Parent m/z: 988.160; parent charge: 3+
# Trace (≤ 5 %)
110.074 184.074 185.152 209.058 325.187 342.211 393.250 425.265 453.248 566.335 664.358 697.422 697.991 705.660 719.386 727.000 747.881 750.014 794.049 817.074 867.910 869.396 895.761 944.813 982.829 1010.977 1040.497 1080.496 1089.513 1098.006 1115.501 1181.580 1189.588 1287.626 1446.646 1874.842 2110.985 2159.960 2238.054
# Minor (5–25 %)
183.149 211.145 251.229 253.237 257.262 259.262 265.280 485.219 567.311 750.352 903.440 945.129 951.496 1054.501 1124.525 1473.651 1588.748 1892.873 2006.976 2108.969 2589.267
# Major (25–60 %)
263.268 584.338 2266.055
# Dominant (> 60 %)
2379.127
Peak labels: 584.338 [y5+], 697.422 [y6+], 719.386 [b4+], 951.496 [b6+], 867.910 [b12++], 903.440 [b13++], 1892.873 [b14+], 1054.501 [b16++], 1098.006 [b17++], 2266.055 [b18+], 2379.127 [b19+], 2589.267 [b21+], 567.311 [y5-NH3+], 1874.842 [b14-H2O+], 1089.513 [b17-NH3++], 1124.525 [b18-H2O++], 2238.054 [a18+], 183.149 [int. LP-CO], 211.145 [int. LP], 325.187 [int. PIN], 453.248 [int. PINQ], 110.074 [immonium H]
First choice: (tmtpro)-EVEGMTPEHC(cam)IFASNTSALPINQI
Match confidence: fairly confident, 90%
Chemical formula: C122[13C]7H205N31[15N]2O42S2
Theoretical neutral mass: 2961.4537 Da
Explained intensity: 59%
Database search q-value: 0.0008
Protein match: Trifunctional enzyme subunit alpha, mitochondrial (Hadha, G3GXQ3)
Protein positions: 461-484
Species: Cricetulus griseus
Precursor neutral mass: 2961.458 Da
Cleavage: one end was not made by the enzyme
Order not shown by the fragments: E1-G4, M5-T6, P7-F12, N15-T16, P20-I21, N22-I24

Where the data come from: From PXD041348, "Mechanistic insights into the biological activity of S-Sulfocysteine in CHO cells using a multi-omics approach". Organism(s): Cricetulus griseus. Digestion protease: trypsin. MS/MS acquired on timsTOF Pro.